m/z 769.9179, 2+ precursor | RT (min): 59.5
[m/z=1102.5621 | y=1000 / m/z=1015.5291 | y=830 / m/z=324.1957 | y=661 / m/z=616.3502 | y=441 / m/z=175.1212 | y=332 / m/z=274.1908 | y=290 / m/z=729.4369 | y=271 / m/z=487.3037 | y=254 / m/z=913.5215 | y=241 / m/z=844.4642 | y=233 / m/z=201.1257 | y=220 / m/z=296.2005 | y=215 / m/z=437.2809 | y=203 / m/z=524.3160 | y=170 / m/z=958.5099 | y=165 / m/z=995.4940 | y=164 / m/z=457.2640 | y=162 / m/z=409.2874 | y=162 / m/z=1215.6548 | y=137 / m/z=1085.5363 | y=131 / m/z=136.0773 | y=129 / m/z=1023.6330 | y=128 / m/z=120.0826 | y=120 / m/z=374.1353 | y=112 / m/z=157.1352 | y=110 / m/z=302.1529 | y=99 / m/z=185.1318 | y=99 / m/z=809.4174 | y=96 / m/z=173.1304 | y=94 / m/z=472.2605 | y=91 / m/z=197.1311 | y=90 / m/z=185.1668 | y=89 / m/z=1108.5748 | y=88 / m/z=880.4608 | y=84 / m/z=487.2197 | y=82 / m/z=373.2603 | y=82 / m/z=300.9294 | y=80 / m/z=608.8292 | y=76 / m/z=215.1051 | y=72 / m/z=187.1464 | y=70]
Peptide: [-17.0265]-QLVLSGNDIENVVR
Estimated confidence: probable, 90%
Monoisotopic mass: 1537.8100 Da
Intensity explained: 75%
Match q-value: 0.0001
Neutral mass: 1537.821 Da
Order not shown by the fragments: Q1-V3
Ions assigned:
[m/z=1102.5621 | y=1000 | assignment=y10 / m/z=1015.5291 | y=830 | assignment=y9 / m/z=324.1957 | y=661 | assignment=b3 / m/z=616.3502 | y=441 | assignment=y5 / m/z=175.1212 | y=332 | assignment=y1 / m/z=274.1908 | y=290 | assignment=y2 / m/z=729.4369 | y=271 | assignment=y6 / m/z=487.3037 | y=254 | assignment=y4 / m/z=913.5215 | y=241 | assignment=n/a / m/z=844.4642 | y=233 | assignment=y7 / m/z=201.1257 | y=220 | assignment=internal LS / m/z=296.2005 | y=215 | assignment=a3 / m/z=437.2809 | y=203 | assignment=b4 / m/z=524.3160 | y=170 | assignment=b5 / m/z=958.5099 | y=165 | assignment=y8 / m/z=995.4940 | y=164 | assignment=n/a / m/z=457.2640 | y=162 | assignment=n/a / m/z=409.2874 | y=162 | assignment=a4 / m/z=1215.6548 | y=137 | assignment=y11 / m/z=1085.5363 | y=131 | assignment=y10-17 / m/z=136.0773 | y=129 | assignment=n/a / m/z=1023.6330 | y=128 | assignment=n/a / m/z=120.0826 | y=120 | assignment=n/a / m/z=374.1353 | y=112 | assignment=internal SGND / m/z=157.1352 | y=110 | assignment=n/a / m/z=302.1529 | y=99 | assignment=n/a / m/z=185.1318 | y=99 | assignment=n/a / m/z=809.4174 | y=96 | assignment=n/a / m/z=173.1304 | y=94 | assignment=internal LS-28 / m/z=472.2605 | y=91 | assignment=n/a / m/z=197.1311 | y=90 | assignment=a2 / m/z=185.1668 | y=89 | assignment=n/a / m/z=1108.5748 | y=88 | assignment=n/a / m/z=880.4608 | y=84 | assignment=n/a / m/z=487.2197 | y=82 | assignment=n/a / m/z=373.2603 | y=82 | assignment=y3 / m/z=300.9294 | y=80 | assignment=n/a / m/z=608.8292 | y=76 | assignment=n/a / m/z=215.1051 | y=72 | assignment=n/a / m/z=187.1464 | y=70 | assignment=n/a]

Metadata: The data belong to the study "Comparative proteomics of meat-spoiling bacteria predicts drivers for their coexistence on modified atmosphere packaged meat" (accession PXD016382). Recorded for this sample: material: bacterial cells; medium: meat simulation medium; time: exponential growth phase. The enzyme used for digestion was trypsin. Measured on Q Exactive HF-X (HCD).